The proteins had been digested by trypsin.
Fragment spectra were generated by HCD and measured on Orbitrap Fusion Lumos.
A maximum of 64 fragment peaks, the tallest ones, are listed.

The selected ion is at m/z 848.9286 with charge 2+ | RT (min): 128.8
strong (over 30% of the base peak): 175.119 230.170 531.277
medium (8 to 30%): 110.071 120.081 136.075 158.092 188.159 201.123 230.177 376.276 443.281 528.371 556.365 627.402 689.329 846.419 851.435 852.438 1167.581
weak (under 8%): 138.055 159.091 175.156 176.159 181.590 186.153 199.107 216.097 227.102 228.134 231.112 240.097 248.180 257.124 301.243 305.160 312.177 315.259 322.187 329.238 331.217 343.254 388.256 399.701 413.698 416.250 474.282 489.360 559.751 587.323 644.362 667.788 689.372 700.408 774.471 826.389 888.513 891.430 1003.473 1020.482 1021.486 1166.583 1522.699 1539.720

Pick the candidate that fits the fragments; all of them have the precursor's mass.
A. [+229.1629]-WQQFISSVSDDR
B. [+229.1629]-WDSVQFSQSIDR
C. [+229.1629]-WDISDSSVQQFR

Best fit: C
Matched b and y ions by option: 2 for A, 4 for B and 9 for C.

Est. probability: 0.99
Fragment ions:
mz,ion
120.081,imm(F)
158.092,y1-NH3
159.091,imm(W)
175.119,y1
230.170,intact tag
305.160,y2-NH3
322.187,y2
388.256,a1
416.250,b1
531.277,b2
644.362,b3
846.419,b5
851.435,y7
852.438,y7 isotope
1020.482,b7
1021.486,b7 isotope
1166.583,y10
1167.581,y10 isotope